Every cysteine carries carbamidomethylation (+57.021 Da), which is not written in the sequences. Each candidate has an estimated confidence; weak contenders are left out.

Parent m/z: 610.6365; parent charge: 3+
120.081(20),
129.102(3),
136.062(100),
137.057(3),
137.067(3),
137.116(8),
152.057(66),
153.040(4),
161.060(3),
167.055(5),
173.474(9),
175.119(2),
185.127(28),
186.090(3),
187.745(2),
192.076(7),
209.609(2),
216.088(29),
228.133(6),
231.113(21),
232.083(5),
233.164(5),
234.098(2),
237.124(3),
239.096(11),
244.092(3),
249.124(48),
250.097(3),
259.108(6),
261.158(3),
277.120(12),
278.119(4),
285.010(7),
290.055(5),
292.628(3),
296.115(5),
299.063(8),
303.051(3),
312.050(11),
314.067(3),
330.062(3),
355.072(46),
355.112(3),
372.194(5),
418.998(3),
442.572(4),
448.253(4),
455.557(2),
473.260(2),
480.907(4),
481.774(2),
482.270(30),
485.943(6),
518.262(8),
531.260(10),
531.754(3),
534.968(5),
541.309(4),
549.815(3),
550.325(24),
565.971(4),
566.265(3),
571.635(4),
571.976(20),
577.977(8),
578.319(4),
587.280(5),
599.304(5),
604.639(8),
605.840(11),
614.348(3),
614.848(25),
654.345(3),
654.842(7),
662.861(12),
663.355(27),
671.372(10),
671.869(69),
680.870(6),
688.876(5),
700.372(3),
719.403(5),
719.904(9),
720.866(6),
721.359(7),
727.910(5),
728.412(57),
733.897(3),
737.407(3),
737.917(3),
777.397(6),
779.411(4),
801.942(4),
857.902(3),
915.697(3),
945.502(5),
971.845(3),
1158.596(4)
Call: EFLNEK[+8.0142]PR[+10.0083]LS[+79.9663]FADR[+10.0083] (confidence 99%)
Modifications: a heavy SILAC label on K6, a heavy SILAC label on R8, phosphorylation on S10 and a heavy SILAC label on R14
Chemical formula: C59[13C]18H121N12[15N]10O26P
Calculated monoisotopic mass: 1828.8867 Da
Precursor mass error: +0.5 ppm
Explained intensity: 41%
Backbone bonds with an ion: 6 of 13
Source protein: Protein kinase C theta type (PRKCQ, Q04759)
Taxon: Homo sapiens
Order not shown by the fragments: E1-F2, N4-E5, P7-S10, F11-D13
Annotation: 185.127 [y1], 518.262 [y4], 531.260 [y8²⁺], 599.304 [y9²⁺], 720.866 [y11²⁺], 480.907 [y11³⁺], 777.397 [y12²⁺], 277.120 [b2], 587.280 [y5-H3PO4], 700.372 [y6-H3PO4], 482.270 [y8-H3PO4²⁺], 550.325 [y9-H3PO4²⁺], 614.848 [y10-H3PO4²⁺], 654.842 [y10-H2O²⁺], 671.869 [y11-H3PO4²⁺], 728.412 [y12-H3PO4²⁺], 801.942 [y13-H3PO4²⁺], 259.108 [b2-H2O], 372.194 [b3-H2O], 721.359 [b11-H2O²⁺], 249.124 [a2], 577.977 [parent-H3PO4³⁺], 604.639 [parent-H2O³⁺], 120.081 [immonium F], 278.119 [b2+i], 531.754 [y8²⁺+i], 578.319 [parent-H3PO4³⁺+i]

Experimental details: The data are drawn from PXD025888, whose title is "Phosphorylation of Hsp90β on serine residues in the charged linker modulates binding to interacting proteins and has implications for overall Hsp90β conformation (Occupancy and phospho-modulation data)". Organism: Homo sapiens. Spectra from Orbitrap Fusion.